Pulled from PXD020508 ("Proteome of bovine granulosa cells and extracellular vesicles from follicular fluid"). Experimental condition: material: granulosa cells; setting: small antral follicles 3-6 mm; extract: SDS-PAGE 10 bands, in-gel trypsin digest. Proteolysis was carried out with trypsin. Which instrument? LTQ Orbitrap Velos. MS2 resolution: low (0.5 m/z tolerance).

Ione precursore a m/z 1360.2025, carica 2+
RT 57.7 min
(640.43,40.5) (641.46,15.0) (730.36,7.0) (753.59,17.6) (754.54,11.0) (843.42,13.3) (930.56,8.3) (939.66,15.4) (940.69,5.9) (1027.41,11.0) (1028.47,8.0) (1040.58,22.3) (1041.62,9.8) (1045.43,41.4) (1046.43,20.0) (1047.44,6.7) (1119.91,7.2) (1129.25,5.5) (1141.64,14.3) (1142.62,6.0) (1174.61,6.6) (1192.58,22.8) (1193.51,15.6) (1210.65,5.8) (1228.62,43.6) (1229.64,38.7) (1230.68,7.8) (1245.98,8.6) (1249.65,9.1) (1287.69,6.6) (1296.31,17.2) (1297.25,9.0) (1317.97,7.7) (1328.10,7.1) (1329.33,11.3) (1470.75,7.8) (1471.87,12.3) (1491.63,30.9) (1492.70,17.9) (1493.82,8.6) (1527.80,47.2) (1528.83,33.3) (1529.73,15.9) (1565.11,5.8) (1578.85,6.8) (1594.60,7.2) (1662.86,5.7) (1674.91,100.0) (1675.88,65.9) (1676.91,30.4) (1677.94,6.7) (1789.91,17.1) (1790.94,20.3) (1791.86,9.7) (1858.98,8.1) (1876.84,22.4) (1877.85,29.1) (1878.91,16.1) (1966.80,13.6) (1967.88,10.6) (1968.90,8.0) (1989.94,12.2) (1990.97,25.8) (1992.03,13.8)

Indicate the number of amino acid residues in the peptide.
Peptide length = 25 residues.

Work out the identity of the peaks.
1674.91  y16+
1675.88  y16+ 13C
1527.80  y15+
1228.62  y12+
1045.43  b9+
640.43  y6+
1229.64  y12+ 13C
1528.83  y15+ 13C
1491.63  b13+
1877.85  y18+ 13C
1192.58  b10+
1876.84  y18+
1040.58  y10+
1790.94  y17+ 13C
1046.43  b9+ 13C
1492.70  b13+ 13C
753.59  y7+
1296.31  y24++
1789.91  y17+
1193.51  b10+ 13C
939.66  y9+
641.46  y6+ 13C
1141.64  y11+
1966.80  b18+
843.42  b7+
1989.94  y19+
754.54  y7+ 13C
1027.41  b9-H2O+
1967.88  b18+ 13C
1041.62  y10+ 13C
1249.65  b11+
930.56  b8+
1858.98  y18-H2O+
1470.75  y14+
730.36  b6+
1578.85  b14+
1174.61  b10-H2O+
1142.62  y11+ 13C
940.69  y9+ 13C
1210.65  y12-H2O+
1662.86  b15-NH3+

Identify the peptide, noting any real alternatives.
  KTFSHELSDFGLESTTGEIPVVAVR (prob. 99%)

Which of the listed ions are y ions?
y6, y7, y9, y10, y11, y12, y14, y15, y16, y17, y18, y19 and y24.

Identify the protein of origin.
Protein disulfide-isomerase A3 (PDIA3, P38657), residues 305 to 329.

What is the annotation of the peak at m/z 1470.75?
m/z 1470.75 is identified as y14+, representing the last 14 residues (LESTTGEIPVVAVR), charge 1+.

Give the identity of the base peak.
Assignment for m/z 1674.91: y16+, i.e. the last 16 residues (FGLESTTGEIPVVAVR), charge 1+.